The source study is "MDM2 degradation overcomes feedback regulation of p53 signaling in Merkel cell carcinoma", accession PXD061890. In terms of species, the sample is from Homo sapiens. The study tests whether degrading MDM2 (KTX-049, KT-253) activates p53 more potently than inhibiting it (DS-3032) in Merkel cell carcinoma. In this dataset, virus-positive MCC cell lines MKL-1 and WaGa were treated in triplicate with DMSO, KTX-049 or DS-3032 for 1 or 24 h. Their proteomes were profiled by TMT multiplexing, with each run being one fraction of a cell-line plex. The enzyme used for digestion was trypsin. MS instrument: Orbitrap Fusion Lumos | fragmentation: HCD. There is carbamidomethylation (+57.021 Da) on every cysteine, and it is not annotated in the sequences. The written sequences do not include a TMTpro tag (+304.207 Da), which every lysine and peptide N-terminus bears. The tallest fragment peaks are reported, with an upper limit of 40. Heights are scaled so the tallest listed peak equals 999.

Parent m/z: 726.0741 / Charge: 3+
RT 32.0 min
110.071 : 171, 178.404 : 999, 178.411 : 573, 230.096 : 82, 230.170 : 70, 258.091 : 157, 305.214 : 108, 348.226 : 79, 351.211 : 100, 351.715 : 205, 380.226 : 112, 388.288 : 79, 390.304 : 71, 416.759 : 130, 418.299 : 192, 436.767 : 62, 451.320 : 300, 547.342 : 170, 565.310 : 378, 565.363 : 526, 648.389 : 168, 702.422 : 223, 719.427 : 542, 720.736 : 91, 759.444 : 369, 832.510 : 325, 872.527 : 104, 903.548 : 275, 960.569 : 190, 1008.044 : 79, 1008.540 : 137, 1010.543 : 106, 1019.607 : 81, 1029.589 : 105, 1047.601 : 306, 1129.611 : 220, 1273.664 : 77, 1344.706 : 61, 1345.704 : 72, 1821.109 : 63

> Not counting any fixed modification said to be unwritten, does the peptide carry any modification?
None.

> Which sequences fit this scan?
{"IETALAGSPCLGHNK": "99%"}

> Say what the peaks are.
mz,ion
110.07,imm H
230.10,PC-CO internal
258.09,PC internal
305.21,intact tag
351.72,y3++
380.23,y4++
390.30,a1
418.30,b1
436.77,y5++
451.32,y1
547.34,b2
565.31,y7++
565.36,y2
648.39,b3
702.42,y3
719.43,b4
759.44,y4
832.51,b5
872.53,y5
903.55,b6
960.57,b7
1019.61,a8
1029.59,b8-H2O
1047.60,b8
1129.61,y7
1273.66,y9
1344.71,y10
1345.70,y10 M+1

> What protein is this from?
Unconventional myosin-XIX (MYO19, Q96H55), residues 506 to 520.

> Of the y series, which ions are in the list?
y1, y2, y3, y4, y5, y7, y9 and y10.

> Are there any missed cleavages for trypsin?
No.